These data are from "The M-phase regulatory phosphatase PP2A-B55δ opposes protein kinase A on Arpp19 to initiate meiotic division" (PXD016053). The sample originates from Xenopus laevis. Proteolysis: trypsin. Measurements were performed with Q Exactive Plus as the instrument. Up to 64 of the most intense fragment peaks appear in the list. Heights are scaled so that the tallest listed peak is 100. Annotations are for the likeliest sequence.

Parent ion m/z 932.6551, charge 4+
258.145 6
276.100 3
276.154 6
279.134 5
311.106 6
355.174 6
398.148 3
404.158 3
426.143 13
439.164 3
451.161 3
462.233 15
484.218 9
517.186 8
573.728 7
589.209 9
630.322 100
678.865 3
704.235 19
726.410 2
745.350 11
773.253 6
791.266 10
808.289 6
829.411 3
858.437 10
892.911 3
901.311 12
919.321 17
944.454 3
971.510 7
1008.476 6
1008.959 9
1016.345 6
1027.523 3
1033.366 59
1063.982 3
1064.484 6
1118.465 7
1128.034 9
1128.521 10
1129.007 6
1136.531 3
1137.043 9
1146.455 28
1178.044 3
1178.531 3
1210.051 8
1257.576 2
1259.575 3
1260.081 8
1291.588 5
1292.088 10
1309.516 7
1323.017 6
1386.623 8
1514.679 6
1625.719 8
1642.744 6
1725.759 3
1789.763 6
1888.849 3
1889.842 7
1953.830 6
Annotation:
276.154,y2 +EK
462.233,y3 +W
630.322,y5 +PA
745.350,y6 +D
858.437,y7 +L
971.510,y8 +L
1008.476,y16²⁺
1136.531,y18²⁺ +QQ
1210.051,y19²⁺ +M[Oxidation]
1291.588,y20²⁺ +Y
426.143,b3 +[Acetyl]-MDH
589.209,b4 +Y
704.235,b5 +D
791.266,b6 +S
919.321,b7 +Q
1033.366,b8 +N
517.186,b8²⁺
1146.455,b9 +I
573.728,b9²⁺
1309.516,b10 +Y
258.145,y2-H2O
1063.982,y17-NH3²⁺
1178.044,y19-CH4SO²⁺
1259.575,y20-CH4SO²⁺
1642.744,y26-H2O²⁺
773.253,b6-H2O
901.311,b7-H2O
451.161,b7-H2O²⁺
1016.345,b8-NH3
398.148,a3
276.100,int. M[Oxidation]Q
311.106,int. YM[Oxidation]
355.174,int. PAW
404.158,int. M[Oxidation]QQ
439.164,int. YM[Oxidation]Q
484.218,int. PAWE
1064.484,y17-NH3²⁺+i
1260.081,y20-CH4SO²⁺+i
1292.088,y20²⁺+i
Best match: [Acetyl]-MDHYDSQNIYM[Oxidation]QQEDDWDRDLLLDPAWEK
Match confidence: confident, 99%
Theoretical neutral mass: 3726.5879 Da; Explained intensity: 77%; Bond coverage: 16 of 28; Precursor neutral mass: 3726.591 Da; Stretches of unproven order: M1-H3, E14-L21, P25-A26, E28-K29